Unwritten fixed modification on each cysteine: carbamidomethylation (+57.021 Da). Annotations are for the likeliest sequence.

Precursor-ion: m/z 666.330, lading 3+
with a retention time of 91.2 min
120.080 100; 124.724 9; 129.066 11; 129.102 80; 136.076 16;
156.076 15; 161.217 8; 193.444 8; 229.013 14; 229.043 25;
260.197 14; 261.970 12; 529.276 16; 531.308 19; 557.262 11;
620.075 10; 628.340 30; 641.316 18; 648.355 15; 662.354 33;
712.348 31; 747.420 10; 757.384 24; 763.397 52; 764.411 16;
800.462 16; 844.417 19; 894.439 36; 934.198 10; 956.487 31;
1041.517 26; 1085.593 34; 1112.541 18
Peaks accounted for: 260.197: y2, 531.308: y5, 662.354: y6, 763.397: y7, 894.439: y8, 1041.517: y9, 1112.541: y10, 529.276: b5, 628.340: b6, 757.384: b7, 956.487: b9, 129.102: y1-H2O, 120.080: immonium F
Proposed peptide: KNATNVEQAFMTMAAEIK - confident
Monoisotopic mass: 1995.9758 Da | Intensity explained: 61% | Cleavages seen: 10 of 17 | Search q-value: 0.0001 | Precursor neutral mass: 1995.968 Da | Order not fixed by the main ion series: K1-N5, A14-E16, I17-K18

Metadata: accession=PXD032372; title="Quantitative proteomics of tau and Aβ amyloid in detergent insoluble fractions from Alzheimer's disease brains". The sample was prepared from Homo sapiens. Sample conditions: material: frontal cortex; clinical group: Alzheimer's disease. Cleaved with Lys-N. The mass spectrometer used was Orbitrap Eclipse, with HCD as the fragmentation method.